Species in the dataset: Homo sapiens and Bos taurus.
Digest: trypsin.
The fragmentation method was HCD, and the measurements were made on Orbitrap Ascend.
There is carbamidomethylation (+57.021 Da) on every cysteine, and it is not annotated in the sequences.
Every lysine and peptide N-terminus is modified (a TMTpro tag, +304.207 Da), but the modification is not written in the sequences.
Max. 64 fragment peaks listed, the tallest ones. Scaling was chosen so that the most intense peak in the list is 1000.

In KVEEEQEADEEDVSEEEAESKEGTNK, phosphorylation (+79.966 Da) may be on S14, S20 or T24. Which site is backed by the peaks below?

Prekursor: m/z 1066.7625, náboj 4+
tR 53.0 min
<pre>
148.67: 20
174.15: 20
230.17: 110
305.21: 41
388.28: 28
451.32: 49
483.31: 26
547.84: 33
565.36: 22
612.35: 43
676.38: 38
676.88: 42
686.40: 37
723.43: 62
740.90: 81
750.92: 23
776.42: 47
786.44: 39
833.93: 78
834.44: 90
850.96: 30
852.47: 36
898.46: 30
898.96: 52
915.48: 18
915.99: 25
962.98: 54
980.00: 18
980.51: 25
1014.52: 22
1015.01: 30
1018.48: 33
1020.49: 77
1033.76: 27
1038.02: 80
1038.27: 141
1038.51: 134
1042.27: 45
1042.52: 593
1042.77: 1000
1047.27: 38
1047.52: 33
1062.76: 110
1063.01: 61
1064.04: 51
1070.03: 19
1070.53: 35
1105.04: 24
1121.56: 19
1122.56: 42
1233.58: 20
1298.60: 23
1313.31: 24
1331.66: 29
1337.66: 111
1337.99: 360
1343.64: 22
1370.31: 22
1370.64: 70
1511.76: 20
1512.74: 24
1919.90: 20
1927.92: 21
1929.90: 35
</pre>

The peptide is KVEEEQEADEEDVS(ph)EEEAESKEGTNK; the site is S14. Checked against y7^2 at 686.40, y9^2 at 786.44 and y10^2 at 850.96: S14 fits, no fit for S20. The evidence from y7^2 at 686.40, y4 at 723.43 and y9^2 at 786.44 fits S14 and not T24.

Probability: 99%
Identified fragments: b9^2 M+1 = 834.44 | b7^2 = 740.90 | b9^2 = 833.93 | b12^2 = 1020.49 | y4 = 723.43 | b11^2 = 962.98 | b10^2 M+1 = 898.96 | y14-H3PO4^2 = 1064.04 | y1 = 451.32 | b8^2 = 776.42 | precursor-H3PO4^4 = 1042.27 | b5^2 = 612.35 | b6^2 M+1 = 676.88 | intact tag = 305.21 | y9^2 = 786.44 | b6^2 = 676.38 | y7^2 = 686.40 | y5 = 852.47 | b13^2 M+1 = 1070.53 | b4^2 = 547.84 | b10^2 = 898.46 | y10^2 = 850.96 | y13-H3PO4^2 M+1 = 1015.01 | b3^2 = 483.31 | y12^2 M+1 = 980.51 | y11^2 M+1 = 915.99 | y8^2 = 750.92 | y2 = 565.36 | y19-H3PO4^2 = 1343.64 | y13-H3PO4^2 = 1014.52 | b16-H3PO4^2 = 1233.58 | b13^2 = 1070.03 | y15-H3PO4^2 = 1121.56 | y11^2 = 915.48 | y12^2 = 980.00